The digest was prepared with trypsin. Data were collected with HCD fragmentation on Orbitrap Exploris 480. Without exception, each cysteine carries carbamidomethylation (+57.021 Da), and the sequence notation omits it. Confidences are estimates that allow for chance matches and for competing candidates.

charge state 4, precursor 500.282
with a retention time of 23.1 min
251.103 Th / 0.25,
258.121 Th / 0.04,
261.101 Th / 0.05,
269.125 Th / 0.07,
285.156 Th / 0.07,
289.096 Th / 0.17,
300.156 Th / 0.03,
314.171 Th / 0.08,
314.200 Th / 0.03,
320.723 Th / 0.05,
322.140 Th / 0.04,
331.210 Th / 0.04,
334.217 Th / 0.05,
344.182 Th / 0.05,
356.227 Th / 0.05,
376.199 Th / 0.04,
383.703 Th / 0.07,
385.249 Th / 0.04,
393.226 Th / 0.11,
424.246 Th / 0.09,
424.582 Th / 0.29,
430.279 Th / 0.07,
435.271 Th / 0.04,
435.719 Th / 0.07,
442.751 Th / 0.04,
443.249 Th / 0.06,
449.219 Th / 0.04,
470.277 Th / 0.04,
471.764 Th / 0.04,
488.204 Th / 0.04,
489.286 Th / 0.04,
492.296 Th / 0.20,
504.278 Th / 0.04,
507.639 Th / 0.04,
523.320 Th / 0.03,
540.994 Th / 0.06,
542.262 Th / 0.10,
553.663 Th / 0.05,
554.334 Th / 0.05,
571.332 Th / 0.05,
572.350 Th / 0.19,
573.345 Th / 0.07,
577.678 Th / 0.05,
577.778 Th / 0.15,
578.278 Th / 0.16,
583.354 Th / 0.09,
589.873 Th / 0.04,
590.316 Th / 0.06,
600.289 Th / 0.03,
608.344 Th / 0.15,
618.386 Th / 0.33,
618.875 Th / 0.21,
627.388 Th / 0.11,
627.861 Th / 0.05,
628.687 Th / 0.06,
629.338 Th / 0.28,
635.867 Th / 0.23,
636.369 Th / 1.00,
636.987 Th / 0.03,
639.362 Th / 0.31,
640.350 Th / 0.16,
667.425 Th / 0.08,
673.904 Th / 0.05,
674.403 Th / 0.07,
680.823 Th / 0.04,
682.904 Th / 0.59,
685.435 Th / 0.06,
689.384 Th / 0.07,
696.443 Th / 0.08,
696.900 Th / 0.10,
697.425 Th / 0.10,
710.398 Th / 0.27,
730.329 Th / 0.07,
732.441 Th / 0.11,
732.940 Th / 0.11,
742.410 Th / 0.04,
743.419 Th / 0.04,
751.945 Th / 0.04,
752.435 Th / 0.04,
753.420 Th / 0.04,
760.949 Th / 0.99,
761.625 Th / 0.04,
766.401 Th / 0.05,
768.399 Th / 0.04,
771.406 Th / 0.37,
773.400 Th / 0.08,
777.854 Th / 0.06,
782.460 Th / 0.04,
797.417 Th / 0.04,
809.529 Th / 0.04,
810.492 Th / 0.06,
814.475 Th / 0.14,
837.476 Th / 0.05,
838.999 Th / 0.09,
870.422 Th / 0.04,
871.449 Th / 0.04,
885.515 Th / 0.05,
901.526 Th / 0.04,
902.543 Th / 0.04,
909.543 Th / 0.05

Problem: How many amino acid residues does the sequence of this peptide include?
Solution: The peptide has 19 residues.

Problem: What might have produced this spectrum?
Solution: SYAGVGVEGLRPGELRPLK, 99%

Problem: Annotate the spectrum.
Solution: b2 = 251.103, int AGVG = 285.156, int EGL = 300.156, b3 = 322.140, y14³⁺ = 507.639, y17³⁺ = 583.354, y10²⁺ = 589.873, y11²⁺ = 618.386, y12-H2O²⁺ = 673.904, y12-NH3²⁺ = 674.403, y12²⁺ = 682.904, y13²⁺ = 732.441, y13²⁺ M+1 = 732.940, y14-H2O²⁺ = 751.945, y14-NH3²⁺ = 752.435, y14²⁺ = 760.949, y15²⁺ = 810.492, y16²⁺ = 838.999, y8 = 909.543

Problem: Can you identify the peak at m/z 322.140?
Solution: At m/z 322.140: b3, corresponding to the first 3 residues (SYA), charge 1+.

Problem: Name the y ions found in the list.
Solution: y8, y10, y11, y12, y13, y14, y15, y16 and y17.